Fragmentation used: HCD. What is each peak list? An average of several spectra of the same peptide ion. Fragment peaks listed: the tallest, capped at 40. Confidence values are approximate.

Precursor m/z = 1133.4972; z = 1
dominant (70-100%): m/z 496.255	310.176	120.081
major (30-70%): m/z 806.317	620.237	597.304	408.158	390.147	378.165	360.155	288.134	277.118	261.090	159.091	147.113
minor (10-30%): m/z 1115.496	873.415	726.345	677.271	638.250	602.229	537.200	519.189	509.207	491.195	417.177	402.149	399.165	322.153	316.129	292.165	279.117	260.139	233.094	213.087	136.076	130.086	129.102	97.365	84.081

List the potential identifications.
EMFETWYK
Conf.: confident
Runners-up: none

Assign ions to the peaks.
120.08 = immonium F, 310.18 = y2, 496.26 = y3, 277.12 = FE internal, 261.09 = b2, 597.30 = y4, 378.17 = FET internal, 360.16 = FET-H2O internal, 620.24 = b5-H2O, 147.11 = y1, 408.16 = b3, 288.13 = TW internal, 159.09 = immonium W, 806.32 = b6-H2O, 129.10 = y1-H2O, 638.25 = b5, 399.17 = ETW-H2O internal, 233.09 = a2, 537.20 = b4, 726.35 = y5, 873.42 = y6, 84.08 = immonium K-NH3, 260.14 = TW-CO internal, 136.08 = immonium Y, 417.18 = ETW internal, 279.12 = MF internal, 509.21 = a4, 519.19 = b4-H2O, 292.17 = y2-H2O

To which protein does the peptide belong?
L-threonine 3-dehydrogenase (tdh, P07913), residues 290 to 297.